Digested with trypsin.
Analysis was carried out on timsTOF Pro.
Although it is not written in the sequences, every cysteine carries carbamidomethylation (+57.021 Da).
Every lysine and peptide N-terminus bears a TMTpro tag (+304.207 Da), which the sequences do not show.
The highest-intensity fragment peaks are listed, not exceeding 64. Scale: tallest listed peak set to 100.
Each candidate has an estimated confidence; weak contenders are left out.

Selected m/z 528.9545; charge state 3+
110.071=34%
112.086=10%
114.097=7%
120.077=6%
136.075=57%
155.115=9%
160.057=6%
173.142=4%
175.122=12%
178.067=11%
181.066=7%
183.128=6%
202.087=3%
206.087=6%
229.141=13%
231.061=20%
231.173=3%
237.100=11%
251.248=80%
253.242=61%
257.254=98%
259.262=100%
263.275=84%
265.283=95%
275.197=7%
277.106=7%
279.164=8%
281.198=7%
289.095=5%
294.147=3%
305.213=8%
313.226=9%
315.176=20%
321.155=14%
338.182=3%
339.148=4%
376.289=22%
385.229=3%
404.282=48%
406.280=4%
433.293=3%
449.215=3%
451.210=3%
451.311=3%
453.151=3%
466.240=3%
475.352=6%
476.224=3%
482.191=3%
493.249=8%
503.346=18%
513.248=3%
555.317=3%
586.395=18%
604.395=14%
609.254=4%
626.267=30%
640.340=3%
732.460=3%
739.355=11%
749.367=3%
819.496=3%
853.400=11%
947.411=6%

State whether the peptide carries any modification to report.
No, none to report.

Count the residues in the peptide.
It has 10 residues.

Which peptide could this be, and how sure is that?
VVTQNICQYR (confident, 99%)

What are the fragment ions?
112.086 immonium R-NH3
136.075 immonium Y
175.122 y1+
305.213 tag ion
321.155 y2-NH3+
338.182 y2+
376.289 a1+
404.282 b1+
449.215 y3-NH3+
466.240 y3+
475.352 a2+
503.346 b2+
586.395 b3-H2O+
604.395 b3+
609.254 y4-NH3+
626.267 y4+
732.460 b4+
739.355 y5+
853.400 y6+